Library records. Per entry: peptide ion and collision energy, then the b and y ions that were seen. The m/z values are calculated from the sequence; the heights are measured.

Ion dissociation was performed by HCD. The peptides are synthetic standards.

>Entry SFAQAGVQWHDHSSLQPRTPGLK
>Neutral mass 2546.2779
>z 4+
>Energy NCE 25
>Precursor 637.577
Mass         rel_int      label
--------------------------------------
147.113      0.030        y1
235.108      0.360        b2
306.145      0.160        b3
434.203      0.060        b4
505.241      0.080        b5
524.946      0.020        y14(3+)
586.973      0.020        y15(3+)
592.343      0.020        y11(2+)
629.659      0.050        y16(3+)
660.873      0.020        y12(2+)
662.682      0.080        y17(3+)
678.329      0.010        b18(3+)
681.689      0.680        y18(3+)
705.368      0.820        y19(3+)
718.386      0.020        y13(2+)
748.054      0.410        y20(3+)
768.473      0.020        y7
771.733      1.000        y21(3+)
786.916      0.030        y14(2+)
879.955      0.020        y15(2+)
943.985      0.030        y16(2+)
1022.030     0.010        y18(2+)
1057.548     0.050        y19(2+)
1572.824     0.010        y14

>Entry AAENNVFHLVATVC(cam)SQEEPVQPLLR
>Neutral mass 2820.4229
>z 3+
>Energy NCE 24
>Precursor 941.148
Mass         rel_int      label
--------------------------------------
143.081      0.010        b2
175.119      0.080        y1
288.203      0.040        y2
386.167      0.010        b4
411.763      0.200        y7(2+)
476.285      0.020        y8(2+)
498.340      0.570        y4
498.749      0.020        b9(2+)
500.210      0.010        b5
548.283      0.040        b10(2+)
583.801      0.040        b11(2+)
599.278      0.020        b6
604.835      0.030        y10(2+)
626.398      0.160        y5
634.325      0.060        b12(2+)
648.351      0.030        y11(2+)
683.859      0.030        b13(2+)
725.467      0.040        y6
728.367      0.060        y12(2+)
763.875      0.040        b14(2+)
777.901      0.020        y13(2+)
807.391      0.020        b15(2+)
822.520      1.000        y7
828.425      0.020        y14(2+)
863.943      0.020        y15(2+)
871.420      0.030        b16(2+)
883.406      0.020        b8
935.941      0.130        b17(2+)
951.562      0.390        y8
996.490      0.070        b9
1000.463     0.080        b18(2+)
1048.989     0.010        b19(2+)
1080.605     0.280        y9
1095.558     0.260        b10
1098.523     0.020        b20(2+)
1162.552     0.040        b21(2+)
1166.595     0.190        b11
1208.663     0.080        y10
1267.643     0.110        b12
1295.695     0.140        y11
1366.711     0.140        b13
1455.726     0.130        y12
1526.742     0.060        b14
1554.794     0.010        y13
1613.774     0.030        b15
1741.833     0.010        b16
1870.875     0.020        b17
1999.918     0.060        b18

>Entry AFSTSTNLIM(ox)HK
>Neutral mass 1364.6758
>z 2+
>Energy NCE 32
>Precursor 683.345
Mass         rel_int      label
--------------------------------------
147.113      0.150        y1
219.113      1.000        b2
284.172      0.390        y2
306.145      0.290        b3
386.213      0.020        y6(2+)
407.193      0.020        b4
431.207      0.620        y3
436.737      0.080        y7(2+)
480.253      0.170        y8(2+)
494.225      0.020        b5
530.776      0.260        y9(2+)
544.291      0.370        y4
574.292      0.470        y10(2+)
647.827      0.150        y11(2+)
657.375      0.190        y5
709.315      0.020        b7
771.418      0.320        y6
822.399      0.050        b8
872.466      0.410        y7
935.483      0.010        b9
959.498      0.560        y8
1060.546     0.320        y9
1147.578     0.620        y10
1219.578     0.020        b11

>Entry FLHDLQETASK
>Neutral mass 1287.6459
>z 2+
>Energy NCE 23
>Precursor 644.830
Mass         rel_int      label
--------------------------------------
398.219      0.120        b3
513.246      0.040        b4
514.754      1.000        y9(2+)
571.296      0.080        y10(2+)
663.331      0.040        y6
776.415      0.080        y7
891.442      0.160        y8
1028.501     0.120        y9

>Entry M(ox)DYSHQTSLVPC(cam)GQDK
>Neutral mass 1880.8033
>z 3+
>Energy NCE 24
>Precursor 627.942
Mass         rel_int      label
--------------------------------------
263.070      0.020        b2
352.655      0.440        y6(2+)
389.645      0.010        b6(2+)
402.189      0.050        y7(2+)
440.169      0.040        b7(2+)
447.220      0.030        y4
483.685      0.100        b8(2+)
540.227      0.100        b9(2+)
589.761      0.050        b10(2+)
607.250      0.030        y5
704.303      1.000        y6
728.846      0.010        y13(2+)
778.282      0.010        b6
803.372      0.090        y7
810.378      0.020        y14(2+)
867.891      0.020        y15(2+)
879.330      0.010        b7
916.456      0.040        y8
966.362      0.080        b8
1003.488     0.020        y9
1079.446     0.210        b9
1178.515     0.100        b10